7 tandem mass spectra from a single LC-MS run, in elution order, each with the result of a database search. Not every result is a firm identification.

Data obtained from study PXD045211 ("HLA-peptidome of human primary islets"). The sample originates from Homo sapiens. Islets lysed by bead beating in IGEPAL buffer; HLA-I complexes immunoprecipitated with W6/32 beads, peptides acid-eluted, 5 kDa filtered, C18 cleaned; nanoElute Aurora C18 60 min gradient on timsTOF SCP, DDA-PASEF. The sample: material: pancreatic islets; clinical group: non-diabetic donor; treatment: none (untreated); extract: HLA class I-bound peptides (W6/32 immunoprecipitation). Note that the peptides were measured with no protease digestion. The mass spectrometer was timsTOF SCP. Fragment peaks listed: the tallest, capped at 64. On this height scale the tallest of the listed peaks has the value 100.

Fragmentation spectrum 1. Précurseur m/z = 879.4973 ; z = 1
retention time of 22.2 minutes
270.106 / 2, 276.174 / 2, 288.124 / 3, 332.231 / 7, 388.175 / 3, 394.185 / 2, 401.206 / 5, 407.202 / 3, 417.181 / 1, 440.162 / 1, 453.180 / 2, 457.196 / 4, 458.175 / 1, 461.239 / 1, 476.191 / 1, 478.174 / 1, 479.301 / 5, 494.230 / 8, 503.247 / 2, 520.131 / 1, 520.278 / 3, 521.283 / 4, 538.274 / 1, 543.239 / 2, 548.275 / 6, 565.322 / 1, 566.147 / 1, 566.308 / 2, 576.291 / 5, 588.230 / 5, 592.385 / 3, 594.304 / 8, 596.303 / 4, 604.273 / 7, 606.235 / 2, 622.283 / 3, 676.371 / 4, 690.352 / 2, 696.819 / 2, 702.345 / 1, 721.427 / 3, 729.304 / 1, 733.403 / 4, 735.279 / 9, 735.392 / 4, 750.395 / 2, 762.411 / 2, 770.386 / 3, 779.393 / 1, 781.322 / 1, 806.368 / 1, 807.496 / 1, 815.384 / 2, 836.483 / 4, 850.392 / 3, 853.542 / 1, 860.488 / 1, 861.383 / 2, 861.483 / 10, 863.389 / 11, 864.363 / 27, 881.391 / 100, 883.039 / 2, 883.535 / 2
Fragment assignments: 332.231 [y3] | 479.301 [y4] | 592.385 [y5] | 721.427 [y6] | 288.124 [b3] | 401.206 [b4] | 548.275 [b5] | 676.371 [b6] | 520.278 [a5] | 861.483 [precursor-H2O]
Leading candidate: ASEIFKGK (0.85); alternatively ASELFKGK (0.10)
PTMs: none
Backbone bonds with an ion: 5 of 7
Residues whose order the peaks leave open: A1-S2, G7-K8

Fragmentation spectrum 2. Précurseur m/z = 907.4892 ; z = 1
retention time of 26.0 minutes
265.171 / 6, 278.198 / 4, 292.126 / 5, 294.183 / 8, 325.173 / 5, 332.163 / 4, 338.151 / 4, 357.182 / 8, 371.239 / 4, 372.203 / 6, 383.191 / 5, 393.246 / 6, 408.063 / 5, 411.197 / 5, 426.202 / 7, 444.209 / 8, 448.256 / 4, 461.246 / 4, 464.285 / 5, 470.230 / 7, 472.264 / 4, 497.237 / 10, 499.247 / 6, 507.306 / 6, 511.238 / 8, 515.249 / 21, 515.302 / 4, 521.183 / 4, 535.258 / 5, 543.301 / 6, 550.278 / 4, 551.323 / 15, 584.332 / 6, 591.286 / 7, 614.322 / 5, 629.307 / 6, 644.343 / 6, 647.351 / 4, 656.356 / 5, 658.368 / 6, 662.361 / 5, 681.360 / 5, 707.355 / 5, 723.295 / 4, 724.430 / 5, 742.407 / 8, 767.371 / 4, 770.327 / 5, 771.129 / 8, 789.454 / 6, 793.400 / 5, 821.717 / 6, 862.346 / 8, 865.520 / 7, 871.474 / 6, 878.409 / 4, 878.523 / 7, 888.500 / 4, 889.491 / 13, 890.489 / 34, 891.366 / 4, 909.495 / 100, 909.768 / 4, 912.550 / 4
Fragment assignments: 294.183 [y2] | 393.246 [y3] | 464.285 [y4] | 551.323 [y5] | 357.182 [b3] | 444.209 [b4] | 515.249 [b5] | 614.322 [b6] | 742.407 [b7] | 662.361 [y6-H2O] | 426.202 [b4-H2O] | 497.237 [b5-H2O] | 724.430 [b7-H2O] | 889.491 [precursor-H2O] | 890.489 [precursor-NH3]
Leading candidate: NLESAVKF (0.95)
PTMs: none
Backbone bonds with an ion: 5 of 7
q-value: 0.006
Residues whose order the peaks leave open: N1-E3

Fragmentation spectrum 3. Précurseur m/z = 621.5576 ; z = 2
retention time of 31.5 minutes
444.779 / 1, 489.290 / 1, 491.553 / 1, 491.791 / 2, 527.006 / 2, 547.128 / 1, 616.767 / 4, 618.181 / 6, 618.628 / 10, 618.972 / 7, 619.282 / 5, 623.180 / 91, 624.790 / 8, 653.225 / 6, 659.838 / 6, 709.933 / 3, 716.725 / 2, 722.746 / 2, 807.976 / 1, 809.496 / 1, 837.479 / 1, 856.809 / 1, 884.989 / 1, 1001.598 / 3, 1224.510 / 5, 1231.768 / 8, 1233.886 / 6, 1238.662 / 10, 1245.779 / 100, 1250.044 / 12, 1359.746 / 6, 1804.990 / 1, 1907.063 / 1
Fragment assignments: none
Leading candidate: unassigned

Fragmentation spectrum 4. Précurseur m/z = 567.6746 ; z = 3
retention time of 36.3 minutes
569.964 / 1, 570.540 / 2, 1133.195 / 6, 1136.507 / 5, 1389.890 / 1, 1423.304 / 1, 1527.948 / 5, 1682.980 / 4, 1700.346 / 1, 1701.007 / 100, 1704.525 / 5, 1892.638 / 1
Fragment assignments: none
Leading candidate: no peptide assigned

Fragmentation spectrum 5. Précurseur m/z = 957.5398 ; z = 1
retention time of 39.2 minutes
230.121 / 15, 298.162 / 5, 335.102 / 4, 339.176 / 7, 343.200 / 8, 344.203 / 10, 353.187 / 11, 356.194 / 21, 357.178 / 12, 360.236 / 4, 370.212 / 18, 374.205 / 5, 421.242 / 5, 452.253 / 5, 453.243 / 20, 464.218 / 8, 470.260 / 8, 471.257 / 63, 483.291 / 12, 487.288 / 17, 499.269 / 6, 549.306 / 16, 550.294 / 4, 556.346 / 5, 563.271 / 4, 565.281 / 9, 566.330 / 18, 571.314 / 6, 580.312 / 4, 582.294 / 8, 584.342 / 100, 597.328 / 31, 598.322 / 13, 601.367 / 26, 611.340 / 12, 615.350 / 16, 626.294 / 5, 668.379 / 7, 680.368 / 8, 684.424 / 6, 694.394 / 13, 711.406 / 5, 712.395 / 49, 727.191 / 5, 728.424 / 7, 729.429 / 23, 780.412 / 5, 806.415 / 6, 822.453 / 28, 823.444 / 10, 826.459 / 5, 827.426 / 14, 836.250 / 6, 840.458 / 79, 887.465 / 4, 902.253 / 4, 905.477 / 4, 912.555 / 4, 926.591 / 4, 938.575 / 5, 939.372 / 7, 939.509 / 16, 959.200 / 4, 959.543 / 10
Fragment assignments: 374.205 [y3] | 487.288 [y4] | 615.350 [y5] | 728.424 [y6] | 343.200 [b3] | 471.257 [b4] | 584.342 [b5] | 712.395 [b6] | 840.458 [b7] | 356.194 [y3-H2O] | 470.260 [y4-NH3] | 598.322 [y5-NH3] | 711.406 [y6-NH3] | 453.243 [b4-H2O] | 566.330 [b5-H2O] | 694.394 [b6-H2O] | 822.453 [b7-H2O] | 823.444 [b7-NH3] | 556.346 [a5] | 370.212 [internal QLQ] | 483.291 [internal QLQL]
Leading candidate: TQLQLQQV (0.90)
PTMs: none
Backbone bonds with an ion: 6 of 7
Residues whose order the peaks leave open: T1-Q2

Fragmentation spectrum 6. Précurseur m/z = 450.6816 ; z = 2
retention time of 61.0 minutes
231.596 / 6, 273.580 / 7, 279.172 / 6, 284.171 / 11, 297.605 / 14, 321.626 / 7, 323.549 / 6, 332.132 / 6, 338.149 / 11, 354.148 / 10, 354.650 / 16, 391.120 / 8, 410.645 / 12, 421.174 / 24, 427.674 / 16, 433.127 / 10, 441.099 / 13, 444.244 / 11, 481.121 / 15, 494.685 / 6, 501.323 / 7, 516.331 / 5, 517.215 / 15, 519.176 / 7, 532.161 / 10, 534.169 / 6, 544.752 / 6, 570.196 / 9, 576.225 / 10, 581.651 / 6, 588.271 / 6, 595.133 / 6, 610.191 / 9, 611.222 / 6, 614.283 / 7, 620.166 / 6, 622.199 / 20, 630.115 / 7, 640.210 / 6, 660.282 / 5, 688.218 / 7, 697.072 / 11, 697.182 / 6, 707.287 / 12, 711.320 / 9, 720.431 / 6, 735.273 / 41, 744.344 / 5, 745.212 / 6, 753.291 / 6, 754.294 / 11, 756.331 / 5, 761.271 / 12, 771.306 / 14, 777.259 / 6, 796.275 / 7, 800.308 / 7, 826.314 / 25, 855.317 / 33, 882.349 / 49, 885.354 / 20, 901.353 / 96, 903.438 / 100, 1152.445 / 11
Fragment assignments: none
Leading candidate: not identified

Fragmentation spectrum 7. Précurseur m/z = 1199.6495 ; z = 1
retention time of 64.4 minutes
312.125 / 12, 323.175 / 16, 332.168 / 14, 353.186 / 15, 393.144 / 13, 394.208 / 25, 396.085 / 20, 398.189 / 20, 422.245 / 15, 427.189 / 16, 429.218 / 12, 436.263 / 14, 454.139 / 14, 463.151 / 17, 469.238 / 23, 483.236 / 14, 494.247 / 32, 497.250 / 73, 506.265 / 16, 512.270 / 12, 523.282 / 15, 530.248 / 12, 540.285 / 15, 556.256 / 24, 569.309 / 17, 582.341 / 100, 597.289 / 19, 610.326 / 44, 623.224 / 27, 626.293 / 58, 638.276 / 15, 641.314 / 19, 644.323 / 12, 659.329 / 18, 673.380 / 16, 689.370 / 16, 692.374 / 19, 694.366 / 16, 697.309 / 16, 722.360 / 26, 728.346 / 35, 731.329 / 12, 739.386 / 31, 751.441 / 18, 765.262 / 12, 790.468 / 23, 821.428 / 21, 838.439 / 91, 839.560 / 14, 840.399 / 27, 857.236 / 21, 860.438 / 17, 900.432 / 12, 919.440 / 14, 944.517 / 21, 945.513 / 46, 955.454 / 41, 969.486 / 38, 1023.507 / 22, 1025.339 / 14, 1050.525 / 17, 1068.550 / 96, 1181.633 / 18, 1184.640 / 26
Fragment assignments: 689.370 [y6] | 610.326 [b5] | 739.386 [b6] | 840.399 [b7] | 969.486 [b8] | 1068.550 [b9] | 722.360 [b6-NH3] | 1050.525 [b9-H2O] | 582.341 [a5] | 1181.633 [precursor-H2O]
Leading candidate: IPWNVETEVL (0.90)
PTMs: none
Backbone bonds with an ion: 6 of 9
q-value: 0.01
Residues whose order the peaks leave open: I1-N4